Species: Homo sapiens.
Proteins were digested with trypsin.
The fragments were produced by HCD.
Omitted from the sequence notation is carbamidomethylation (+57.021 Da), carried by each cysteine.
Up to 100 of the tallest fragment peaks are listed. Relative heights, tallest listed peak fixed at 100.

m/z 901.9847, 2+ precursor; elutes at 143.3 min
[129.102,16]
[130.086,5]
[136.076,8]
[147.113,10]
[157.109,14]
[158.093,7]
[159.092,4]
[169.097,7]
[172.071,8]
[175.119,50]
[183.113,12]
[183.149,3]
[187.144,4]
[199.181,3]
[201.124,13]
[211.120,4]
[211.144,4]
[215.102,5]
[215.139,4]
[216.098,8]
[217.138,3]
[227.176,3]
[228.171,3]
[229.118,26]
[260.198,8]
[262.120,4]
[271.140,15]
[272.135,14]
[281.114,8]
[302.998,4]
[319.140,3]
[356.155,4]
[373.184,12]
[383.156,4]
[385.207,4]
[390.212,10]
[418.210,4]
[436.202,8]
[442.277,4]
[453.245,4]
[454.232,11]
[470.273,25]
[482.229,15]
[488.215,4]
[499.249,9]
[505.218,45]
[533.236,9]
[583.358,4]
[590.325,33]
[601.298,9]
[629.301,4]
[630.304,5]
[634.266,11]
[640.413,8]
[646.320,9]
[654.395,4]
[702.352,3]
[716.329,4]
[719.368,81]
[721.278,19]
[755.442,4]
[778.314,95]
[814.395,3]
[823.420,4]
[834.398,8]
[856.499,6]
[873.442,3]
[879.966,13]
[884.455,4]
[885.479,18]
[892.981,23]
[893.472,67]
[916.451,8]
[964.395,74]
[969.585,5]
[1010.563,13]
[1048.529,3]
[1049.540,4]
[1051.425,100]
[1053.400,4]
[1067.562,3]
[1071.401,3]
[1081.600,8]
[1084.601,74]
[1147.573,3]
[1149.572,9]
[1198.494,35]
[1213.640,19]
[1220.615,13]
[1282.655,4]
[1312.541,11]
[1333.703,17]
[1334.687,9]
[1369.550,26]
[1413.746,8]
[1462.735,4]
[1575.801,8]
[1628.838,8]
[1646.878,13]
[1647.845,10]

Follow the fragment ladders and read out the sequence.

Precursor at m/z 901.9847 and 2+, hence neutral mass 1801.955 Da.

y ions, from the C-terminus, starting at water plus a proton (19.018):
y1 175.119: +156.101 = R
y3 390.212: +215.093 = tentatively N + T, or Q + S, order unknown
y5 590.325: +200.113 = tentatively L/I + S, or T + V, order unknown
y6 719.368: +129.043 = E
y7 834.398: +115.030 = D
y9 1048.529: +214.131 = tentatively L/I + T, order unknown
y10 1149.572: +101.043 = T
y11 1220.615: +71.043 = A
y12 1333.703: +113.088 = L/I
y13 1462.735: +129.032 = E
y14 1575.801: +113.066 = L/I
Delta mass, final y ion to intact peptide (MH+): 227.16 = tentatively K + V, order unknown

b series | from N-terminus | start H+ (1.007):
b? 470.273: +469.266 = a gap of unknown composition
b? 583.358: +113.085 = L/I
b? 654.395: +71.037 = A
b? 755.442: +101.047 = T
b? 856.499: +101.057 = T
b? 969.585: +113.086 = L/I
b? 1084.601: +115.016 = D
b? 1213.640: +129.039 = E
b? 1413.746: +200.106 = tentatively L/I + S, or T + V, order unknown
b? 1628.838: +215.092 = tentatively N + T, or Q + S, order unknown
MH+ less water exceeds the last b ion by 156.11, corresponding to R

Putting the steps together: <gap 227.16>LELATTLDE<gap 200.106><gap 215.092>R. This is not a full sequence. Mass does not tell L from I, so L stands for either.

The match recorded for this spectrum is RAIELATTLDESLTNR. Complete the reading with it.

- RA: calculated 227.138, observed 227.16
- SL: calculated 200.116, observed 200.106
- TN: calculated 215.091, observed 215.092
The peptide's calculated mass is 1801.953 Da.

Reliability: confident, 99%
Annotated peaks:
ion	m/z
y1	175.119
y3	390.212
y5	590.325
y6	719.368
y7	834.398
y9	1048.529
y10	1149.572
y11	1220.615
y12	1333.703
y13	1462.735
y14	1575.801
y15	1646.878
b4	470.273
b5	583.358
b6	654.395
b7	755.442
b8	856.499
b9	969.585
b10	1084.601
b11	1213.640
b13	1413.746
b15	1628.838
y1-H2O	157.109
y1-NH3	158.093
y2-NH3	272.135
y3-NH3	373.184
y6-NH3	702.352
b2-NH3	211.120
b4-NH3	453.245
b10-NH3	1067.562
b12-H2O	1282.655
a4	442.277
p-H2O++	892.981
p-NH3++	893.472
y9 13C	1049.540